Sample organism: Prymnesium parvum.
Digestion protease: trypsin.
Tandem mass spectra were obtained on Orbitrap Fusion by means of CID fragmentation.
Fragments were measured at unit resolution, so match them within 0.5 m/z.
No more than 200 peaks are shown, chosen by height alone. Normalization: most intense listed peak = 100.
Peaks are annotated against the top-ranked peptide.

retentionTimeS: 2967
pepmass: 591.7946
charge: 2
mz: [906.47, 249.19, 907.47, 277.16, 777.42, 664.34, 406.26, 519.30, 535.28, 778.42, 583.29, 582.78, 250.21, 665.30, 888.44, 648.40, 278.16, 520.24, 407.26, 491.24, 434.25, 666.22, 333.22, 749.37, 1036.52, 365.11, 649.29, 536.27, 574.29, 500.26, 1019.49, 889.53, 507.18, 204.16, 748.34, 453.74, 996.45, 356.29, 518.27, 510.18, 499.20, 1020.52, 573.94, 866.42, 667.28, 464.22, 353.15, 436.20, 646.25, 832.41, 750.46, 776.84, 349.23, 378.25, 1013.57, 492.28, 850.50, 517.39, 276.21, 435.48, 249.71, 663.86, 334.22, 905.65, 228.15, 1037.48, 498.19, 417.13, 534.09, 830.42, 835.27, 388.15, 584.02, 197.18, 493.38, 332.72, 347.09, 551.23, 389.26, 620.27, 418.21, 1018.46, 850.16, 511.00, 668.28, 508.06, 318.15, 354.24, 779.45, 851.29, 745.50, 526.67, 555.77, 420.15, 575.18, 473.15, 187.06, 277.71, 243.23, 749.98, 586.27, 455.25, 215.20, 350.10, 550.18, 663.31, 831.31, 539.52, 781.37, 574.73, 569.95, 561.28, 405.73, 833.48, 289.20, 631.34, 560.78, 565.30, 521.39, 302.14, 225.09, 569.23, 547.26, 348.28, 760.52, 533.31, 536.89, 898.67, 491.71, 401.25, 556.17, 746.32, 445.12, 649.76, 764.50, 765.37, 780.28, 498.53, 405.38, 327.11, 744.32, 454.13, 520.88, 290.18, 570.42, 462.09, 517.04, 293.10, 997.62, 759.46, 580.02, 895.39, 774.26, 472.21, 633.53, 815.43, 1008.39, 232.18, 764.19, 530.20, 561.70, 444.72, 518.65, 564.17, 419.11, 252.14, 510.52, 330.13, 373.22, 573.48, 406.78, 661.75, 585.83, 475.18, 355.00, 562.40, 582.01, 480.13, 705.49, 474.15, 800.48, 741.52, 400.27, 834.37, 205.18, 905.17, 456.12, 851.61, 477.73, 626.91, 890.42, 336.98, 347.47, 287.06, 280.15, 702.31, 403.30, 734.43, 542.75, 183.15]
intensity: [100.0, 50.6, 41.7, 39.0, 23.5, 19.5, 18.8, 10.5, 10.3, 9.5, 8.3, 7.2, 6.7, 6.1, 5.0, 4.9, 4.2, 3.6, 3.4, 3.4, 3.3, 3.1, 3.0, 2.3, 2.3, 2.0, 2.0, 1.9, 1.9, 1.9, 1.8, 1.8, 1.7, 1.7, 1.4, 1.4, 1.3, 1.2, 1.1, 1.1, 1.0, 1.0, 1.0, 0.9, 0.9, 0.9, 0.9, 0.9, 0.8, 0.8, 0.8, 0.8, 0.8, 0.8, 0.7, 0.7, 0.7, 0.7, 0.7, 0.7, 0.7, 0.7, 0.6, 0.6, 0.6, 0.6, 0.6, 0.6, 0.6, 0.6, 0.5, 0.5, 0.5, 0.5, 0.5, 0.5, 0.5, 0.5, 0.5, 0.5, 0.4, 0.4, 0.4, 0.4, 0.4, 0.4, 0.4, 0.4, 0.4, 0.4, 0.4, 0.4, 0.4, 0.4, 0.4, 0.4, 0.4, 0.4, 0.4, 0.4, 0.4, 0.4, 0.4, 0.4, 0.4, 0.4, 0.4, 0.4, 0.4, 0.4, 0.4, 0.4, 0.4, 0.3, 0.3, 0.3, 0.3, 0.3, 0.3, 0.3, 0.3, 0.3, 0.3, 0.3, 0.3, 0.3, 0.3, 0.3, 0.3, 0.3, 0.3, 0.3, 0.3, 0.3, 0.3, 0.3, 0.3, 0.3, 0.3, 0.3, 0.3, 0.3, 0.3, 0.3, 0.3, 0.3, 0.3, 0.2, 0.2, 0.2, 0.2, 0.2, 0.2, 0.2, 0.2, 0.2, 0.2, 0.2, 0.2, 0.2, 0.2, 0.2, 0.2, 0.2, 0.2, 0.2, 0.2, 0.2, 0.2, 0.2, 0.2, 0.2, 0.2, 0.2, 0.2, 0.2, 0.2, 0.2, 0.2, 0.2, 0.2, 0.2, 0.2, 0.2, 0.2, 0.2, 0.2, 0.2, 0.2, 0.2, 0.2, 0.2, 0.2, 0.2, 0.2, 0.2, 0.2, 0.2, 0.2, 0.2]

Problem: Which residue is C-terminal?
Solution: Lysine (K)

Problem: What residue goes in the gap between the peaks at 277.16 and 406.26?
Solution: Gap 129.10: glutamate (E), residue mass 129.04.

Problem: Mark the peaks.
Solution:
m/z 333.22: y3 +GEK
m/z 434.25: y4 +T
m/z 535.28: y5 +T
m/z 664.34: y6 +E
m/z 777.42: y7 +I
m/z 906.47: y8 +E
m/z 277.16: b2 +YI
m/z 406.26: b3 +E
m/z 519.30: b4 +I
m/z 648.40: b5 +E
m/z 749.37: b6 +T
m/z 1036.52: b9 +TGE
m/z 888.44: y8-H2O
m/z 249.19: a2
m/z 491.24: a4
m/z 582.78: p-H2O²⁺
m/z 520.24: b4 13C
m/z 536.27: y5 13C
m/z 649.29: b5 13C
m/z 665.30: y6 13C
m/z 778.42: y7 13C
m/z 889.53: y8-H2O 13C
m/z 1037.48: b9 13C

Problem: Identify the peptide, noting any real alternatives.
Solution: YIEIETTGEK
Reliability: very high

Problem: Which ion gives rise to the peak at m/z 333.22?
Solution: The peak at m/z 333.22 is the ion y3, which here means the last 3 residues (GEK), charge 1+.

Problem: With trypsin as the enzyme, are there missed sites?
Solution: Zero missed sites.

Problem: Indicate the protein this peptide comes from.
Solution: ADF-H domain-containing protein (AB1Y20_012498, A0AB34ILJ6), residues 50 to 59.